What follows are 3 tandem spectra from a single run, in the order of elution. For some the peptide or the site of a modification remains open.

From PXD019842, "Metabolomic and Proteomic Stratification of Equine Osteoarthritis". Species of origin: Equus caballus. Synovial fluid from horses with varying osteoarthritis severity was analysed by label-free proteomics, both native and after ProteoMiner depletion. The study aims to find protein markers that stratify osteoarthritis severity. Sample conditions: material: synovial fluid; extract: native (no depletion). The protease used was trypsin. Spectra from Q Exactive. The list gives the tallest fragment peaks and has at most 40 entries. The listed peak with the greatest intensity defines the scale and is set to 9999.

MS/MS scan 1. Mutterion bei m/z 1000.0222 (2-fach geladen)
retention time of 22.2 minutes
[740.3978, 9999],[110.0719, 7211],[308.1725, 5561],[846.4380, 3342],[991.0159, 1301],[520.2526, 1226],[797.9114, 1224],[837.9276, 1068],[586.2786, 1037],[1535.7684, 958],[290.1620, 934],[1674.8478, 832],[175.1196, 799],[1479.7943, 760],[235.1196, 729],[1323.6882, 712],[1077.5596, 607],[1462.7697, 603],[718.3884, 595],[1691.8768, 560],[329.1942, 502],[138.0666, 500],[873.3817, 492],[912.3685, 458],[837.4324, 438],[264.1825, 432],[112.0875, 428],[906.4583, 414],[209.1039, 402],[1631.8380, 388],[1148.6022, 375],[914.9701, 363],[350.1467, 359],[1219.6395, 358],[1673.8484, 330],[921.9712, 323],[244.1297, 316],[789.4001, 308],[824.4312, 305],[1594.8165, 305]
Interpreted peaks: y_1 +R = 175.1196, y_3 +PG = 329.1942, y_5 +PC(cam) = 586.2786, y_15 = 1479.7943, y_15++ = 740.3978, y_16 +N(deam) = 1594.8165, y_16++ = 797.9114, y_17 +P = 1691.8768, y_17++ = 846.4380, y_18++ +H = 914.9701, b_3 +VAH = 308.1725, b_5 +PN(deam) = 520.2526, y_10-NH3 = 1077.5596, y_11-NH3 = 1148.6022, y_12-NH3 = 1219.6395, y_15-NH3 = 1462.7697, y_16-NH3++ = 789.4001, y_17-H2O = 1673.8484, y_17-NH3 = 1674.8478, y_17-H2O++ = 837.4324, y_17-NH3++ = 837.9276, y_18-NH3++ = 906.4583, b_3-H2O = 290.1620, prec-H2O++ = 991.0159, int(AH) = 209.1039, int(HP) = 235.1196, int(TAA) = 244.1297, int(HPN(deam)) = 350.1467, immonium H = 110.0719, immonium R-NH3 = 112.0875
Best match: VAHPN(deam)TAAAAGPVVRPC(cam)PGR 90%
PTMs: deamidation on N5 and carbamidomethylation on C17
Theoretical neutral mass: 1998.0218 Da
Share of listed intensity explained: 89%
Organism: Equus caballus
Neutral mass: 1998.030 Da

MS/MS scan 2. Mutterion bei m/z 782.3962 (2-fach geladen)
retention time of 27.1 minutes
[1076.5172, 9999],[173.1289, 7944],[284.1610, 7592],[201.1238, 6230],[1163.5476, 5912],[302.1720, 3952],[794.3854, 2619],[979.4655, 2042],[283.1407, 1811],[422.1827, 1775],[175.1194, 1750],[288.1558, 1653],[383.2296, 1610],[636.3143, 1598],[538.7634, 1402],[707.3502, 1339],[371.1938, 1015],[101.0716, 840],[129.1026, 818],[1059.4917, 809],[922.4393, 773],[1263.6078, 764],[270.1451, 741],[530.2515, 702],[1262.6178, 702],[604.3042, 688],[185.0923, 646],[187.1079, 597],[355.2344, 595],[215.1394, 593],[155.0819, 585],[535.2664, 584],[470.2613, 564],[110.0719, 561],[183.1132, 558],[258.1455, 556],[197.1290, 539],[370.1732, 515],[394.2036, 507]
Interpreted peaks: y_1 +R = 175.1194, y_3 +SC(cam) = 422.1827, y_4 +I = 535.2664, y_5 +T = 636.3143, y_6 +A = 707.3502, y_7 +S = 794.3854, y_8 +Q = 922.4393, y_9 +G = 979.4655, y_10 +P = 1076.5172, y_10++ = 538.7634, y_11 +S = 1163.5476, y_12 +V = 1262.6178, b_2 +SL = 201.1238, b_3 +T = 302.1720, y_10-NH3 = 1059.4917, y_10-NH3++ = 530.2515, b_2-H2O = 183.1132, b_3-H2O = 284.1610, b_4-H2O = 383.2296, b_5-H2O = 470.2613, a_2 = 173.1289, int(PG) = 155.0819, int(SP) = 185.0923, int(VS) = 187.1079, int(LT-H2O) = 197.1290, int(LT) = 215.1394, int(TVS-H2O) = 270.1451, int(PGQ) = 283.1407, int(TVS) = 288.1558, int(SPGQ) = 370.1732, immonium Q = 101.0716
Best match: SLTVSPGQSATISC(cam)R 99%
PTMs: carbamidomethylation on C14
Theoretical neutral mass: 1562.7723 Da
Share of listed intensity explained: 93%
Organism: Equus caballus
Neutral mass: 1562.778 Da

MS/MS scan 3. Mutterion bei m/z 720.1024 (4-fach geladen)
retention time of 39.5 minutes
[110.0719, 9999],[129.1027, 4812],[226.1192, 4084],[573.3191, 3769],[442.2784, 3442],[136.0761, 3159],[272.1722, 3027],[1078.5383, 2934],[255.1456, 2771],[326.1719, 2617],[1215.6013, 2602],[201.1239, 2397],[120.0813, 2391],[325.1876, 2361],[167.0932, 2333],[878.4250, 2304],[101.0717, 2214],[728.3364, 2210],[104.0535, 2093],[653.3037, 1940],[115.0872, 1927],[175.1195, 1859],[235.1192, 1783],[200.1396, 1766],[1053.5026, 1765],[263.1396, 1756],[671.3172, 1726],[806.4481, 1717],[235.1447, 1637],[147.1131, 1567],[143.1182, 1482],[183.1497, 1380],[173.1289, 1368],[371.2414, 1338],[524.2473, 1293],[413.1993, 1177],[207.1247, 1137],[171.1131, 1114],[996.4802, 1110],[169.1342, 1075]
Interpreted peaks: y_1 +R = 175.1195, y_2 +P = 272.1722, y_3 +V = 371.2414, y_4 +A = 442.2784, y_5 +M = 573.3191, y_8 +SSM = 878.4250, y_10 +SL = 1078.5383, y_11 +H = 1215.6013, b_5 = 524.2473, b_6 +F = 671.3172, b_9 +PLD = 996.4802, y_2-NH3 = 255.1456, b_6-H2O = 653.3037, int(AV-CO) = 143.1182, int(AV) = 171.1131, int(LS-CO) = 173.1289, int(LS) = 201.1239, int(PLD) = 326.1719, immonium M = 104.0535, immonium H = 110.0719, immonium F = 120.0813
Best match: GDIHTFPLDLSNSAH(cam)HSLSSMMAVPR 30%
Neutral mass: 2876.380 Da